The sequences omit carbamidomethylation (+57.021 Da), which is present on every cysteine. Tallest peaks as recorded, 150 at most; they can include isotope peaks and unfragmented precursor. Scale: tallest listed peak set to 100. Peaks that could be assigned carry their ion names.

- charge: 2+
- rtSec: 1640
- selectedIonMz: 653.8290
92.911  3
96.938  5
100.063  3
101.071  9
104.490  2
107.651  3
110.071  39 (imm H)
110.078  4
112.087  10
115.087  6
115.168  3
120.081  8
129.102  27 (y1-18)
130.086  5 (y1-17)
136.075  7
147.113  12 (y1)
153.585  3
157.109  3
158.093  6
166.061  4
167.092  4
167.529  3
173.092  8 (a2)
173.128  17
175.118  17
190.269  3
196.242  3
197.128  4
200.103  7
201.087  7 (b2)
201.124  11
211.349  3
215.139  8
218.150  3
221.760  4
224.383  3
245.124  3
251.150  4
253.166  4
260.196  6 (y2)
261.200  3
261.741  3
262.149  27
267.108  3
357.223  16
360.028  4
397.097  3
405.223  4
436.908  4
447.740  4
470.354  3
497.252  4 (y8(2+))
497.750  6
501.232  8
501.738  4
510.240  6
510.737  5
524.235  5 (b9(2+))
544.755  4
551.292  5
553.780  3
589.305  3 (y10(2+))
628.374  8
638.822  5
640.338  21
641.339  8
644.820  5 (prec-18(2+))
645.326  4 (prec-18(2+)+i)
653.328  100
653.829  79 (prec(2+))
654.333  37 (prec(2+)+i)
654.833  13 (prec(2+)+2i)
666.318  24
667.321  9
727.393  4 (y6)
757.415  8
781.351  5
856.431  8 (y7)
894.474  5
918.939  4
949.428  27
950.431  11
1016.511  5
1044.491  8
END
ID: EALHELCGHLK (95%)
Precursor mass error: -5.0 ppm
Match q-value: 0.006
Protein match: Ribonuclease D (rnd, A0A0K2GC38)
Residues: 12-22
Species: Nitrospira moscoviensis
Neutral mass: 1305.643 Da
Further peaks fit a co-eluting peptide: TALQHEGPISVR, charge 2, m/z 654.35; its peaks: y1 175.12, b5 551.29, y6 628.37, y7 757.42, y8 894.47

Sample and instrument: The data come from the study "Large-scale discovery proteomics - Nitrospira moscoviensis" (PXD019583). The origin of the sample is Nitrospira moscoviensis. Recorded for this sample: run type: fraction series; strain: M-1; genome: NZ_CP011801.1; material: cells; medium: NOB mineral salts medium with nitrite; setting: membrane bioreactor, steady state; extract: soluble protein fraction, high pH reversed-phase fractionated; fraction: high pH fraction 3. Proteolysis: trypsin. Measurements were performed with Q Exactive as the instrument.